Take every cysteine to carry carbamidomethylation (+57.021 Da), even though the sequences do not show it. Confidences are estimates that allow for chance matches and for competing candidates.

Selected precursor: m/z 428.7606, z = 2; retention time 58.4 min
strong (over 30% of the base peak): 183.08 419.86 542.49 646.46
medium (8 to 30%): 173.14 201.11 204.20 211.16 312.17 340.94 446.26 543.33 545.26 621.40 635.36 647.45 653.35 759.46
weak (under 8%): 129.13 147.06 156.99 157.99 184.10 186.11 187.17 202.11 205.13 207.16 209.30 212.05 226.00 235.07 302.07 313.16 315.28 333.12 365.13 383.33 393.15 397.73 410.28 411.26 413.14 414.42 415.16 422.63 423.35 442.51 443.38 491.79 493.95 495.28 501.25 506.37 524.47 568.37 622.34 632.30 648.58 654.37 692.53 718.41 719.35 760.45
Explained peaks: 147.06 [y1 +K] | 204.20 [y2 +G] | 333.12 [y3 +E] | 446.26 [y4 +L] | 545.26 [y5 +V] | 646.46 [y6 +T] | 759.46 [y7 +L] | 211.16 [b2 +PL] | 312.17 [b3 +T] | 411.26 [b4 +V] | 524.47 [b5 +L] | 653.35 [b6 +E] | 129.13 [y1-H2O] | 186.11 [y2-H2O] | 393.15 [b4-H2O] | 506.37 [b5-H2O] | 635.36 [b6-H2O] | 183.08 [a2] | 383.33 [a4] | 419.86 [parent-H2O²⁺] | 647.45 [y6 isotope] | 654.37 [b6 isotope] | 760.45 [y7 isotope]
Match: PLTVLEGK
Probability correct: 99%
Elemental formula: C39H69N9O12
Calculated mass: 855.5066 Da
Precursor error: +0.1 ppm
Cleavages seen: 7 of 7
Observed mass: 855.507 Da
Termini: one end was not made by the enzyme
Stretches of unproven order: none

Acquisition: The sample derives from Cutibacterium granulosum DSM 20700. Proteolytic enzyme: trypsin. These are CID spectra acquired on Orbitrap Fusion Lumos. Expect fragment mass errors of up to 0.5 m/z.